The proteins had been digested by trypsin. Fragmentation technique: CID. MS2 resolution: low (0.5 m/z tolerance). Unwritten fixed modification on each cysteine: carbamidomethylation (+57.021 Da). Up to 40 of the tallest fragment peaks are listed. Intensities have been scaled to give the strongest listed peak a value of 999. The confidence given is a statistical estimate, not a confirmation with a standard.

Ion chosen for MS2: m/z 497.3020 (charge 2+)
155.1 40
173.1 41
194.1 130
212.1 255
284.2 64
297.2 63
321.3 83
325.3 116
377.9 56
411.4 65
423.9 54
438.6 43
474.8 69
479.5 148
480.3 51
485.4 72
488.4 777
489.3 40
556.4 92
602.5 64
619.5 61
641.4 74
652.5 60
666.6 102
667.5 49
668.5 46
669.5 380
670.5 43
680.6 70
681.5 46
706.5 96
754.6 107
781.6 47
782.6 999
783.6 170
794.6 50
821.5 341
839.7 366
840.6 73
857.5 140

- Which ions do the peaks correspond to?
  155.1 y1 +K(+8.01) | 212.1 y2 +G | 325.3 y3 +L | 680.6 y6 +QNL | 423.9 y7^2 +R(+10.01) | 556.4 b4 | 669.5 b5 +L | 782.6 b6 +L | 839.7 b7 +G | 297.2 b2-NH3 | 652.5 b5-NH3 | 821.5 b7-H2O | 641.4 a5 | 754.6 a6 | 488.4 precursor-H2O^2 | 670.5 b5+i | 783.6 b6+i | 840.6 b7+i

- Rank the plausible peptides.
  FR(+10.01)QNLLGK(+8.01), 99%

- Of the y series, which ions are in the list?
  y1, y2, y3, y6 and y7.